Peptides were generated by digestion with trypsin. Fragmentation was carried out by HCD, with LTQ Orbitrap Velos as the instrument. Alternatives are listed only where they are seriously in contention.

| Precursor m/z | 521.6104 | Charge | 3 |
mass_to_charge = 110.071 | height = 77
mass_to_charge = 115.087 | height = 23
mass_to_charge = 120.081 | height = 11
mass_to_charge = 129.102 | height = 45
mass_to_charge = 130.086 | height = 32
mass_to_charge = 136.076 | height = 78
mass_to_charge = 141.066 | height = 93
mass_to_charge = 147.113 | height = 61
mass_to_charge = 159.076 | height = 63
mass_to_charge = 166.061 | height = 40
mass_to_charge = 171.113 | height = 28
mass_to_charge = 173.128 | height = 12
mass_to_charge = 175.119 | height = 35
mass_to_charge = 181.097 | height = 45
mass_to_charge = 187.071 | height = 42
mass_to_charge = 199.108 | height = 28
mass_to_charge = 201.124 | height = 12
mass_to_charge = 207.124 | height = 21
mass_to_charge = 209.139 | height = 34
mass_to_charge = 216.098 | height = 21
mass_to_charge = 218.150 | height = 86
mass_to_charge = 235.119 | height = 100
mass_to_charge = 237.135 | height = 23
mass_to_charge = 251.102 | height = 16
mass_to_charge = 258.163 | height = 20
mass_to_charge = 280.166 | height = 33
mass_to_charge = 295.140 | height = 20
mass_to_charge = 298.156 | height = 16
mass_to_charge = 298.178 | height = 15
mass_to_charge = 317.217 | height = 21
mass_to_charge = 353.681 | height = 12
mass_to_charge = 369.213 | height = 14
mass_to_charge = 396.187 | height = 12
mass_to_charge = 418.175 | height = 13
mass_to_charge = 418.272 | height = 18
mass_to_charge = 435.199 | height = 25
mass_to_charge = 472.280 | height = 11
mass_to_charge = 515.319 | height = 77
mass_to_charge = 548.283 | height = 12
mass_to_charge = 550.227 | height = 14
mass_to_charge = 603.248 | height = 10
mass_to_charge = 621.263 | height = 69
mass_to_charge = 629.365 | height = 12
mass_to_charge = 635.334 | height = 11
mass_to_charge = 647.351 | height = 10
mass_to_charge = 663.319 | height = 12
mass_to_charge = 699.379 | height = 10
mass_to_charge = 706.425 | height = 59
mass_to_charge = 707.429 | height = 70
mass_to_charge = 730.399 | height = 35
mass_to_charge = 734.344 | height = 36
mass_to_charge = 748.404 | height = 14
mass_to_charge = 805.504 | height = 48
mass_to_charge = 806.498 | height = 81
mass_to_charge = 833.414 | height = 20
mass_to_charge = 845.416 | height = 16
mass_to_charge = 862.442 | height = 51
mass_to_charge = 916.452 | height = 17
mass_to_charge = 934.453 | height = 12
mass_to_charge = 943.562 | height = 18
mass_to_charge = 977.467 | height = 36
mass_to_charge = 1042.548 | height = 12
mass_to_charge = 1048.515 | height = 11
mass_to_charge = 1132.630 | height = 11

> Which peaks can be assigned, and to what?
y1-18 129.102
y1-17 130.086
immonium Y 136.076
y1 147.113
a2 159.076
b2 187.071
y2-17 201.124
y2 218.150
y5^2 258.163
int(PTV-18) 280.166
int(PTV) 298.178
y3 317.217
int(PTVA) 369.213
int(YDR) 435.199
y5 515.319
int(YDRL) 548.283
int(DYDR) 550.227
b5-18 603.248
b5 621.263
y6 629.365
b6 734.344
b7 833.414
b8-18 916.452
b8 934.453
b9 1048.515

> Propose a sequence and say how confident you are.
ADYDRLVTNPTVAK
Conf.: confident, 99%

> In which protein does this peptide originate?
ATP-binding protein (JK351_12610, A0A8T5CEP5), residues 110 to 123 (other genes whose proteins hold it: 1).

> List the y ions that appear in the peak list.
y1, y2, y3, y5 and y6.

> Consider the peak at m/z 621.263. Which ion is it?
The signal at m/z 621.263 corresponds to b5, namely the first 5 residues (ADYDR), charge 1+.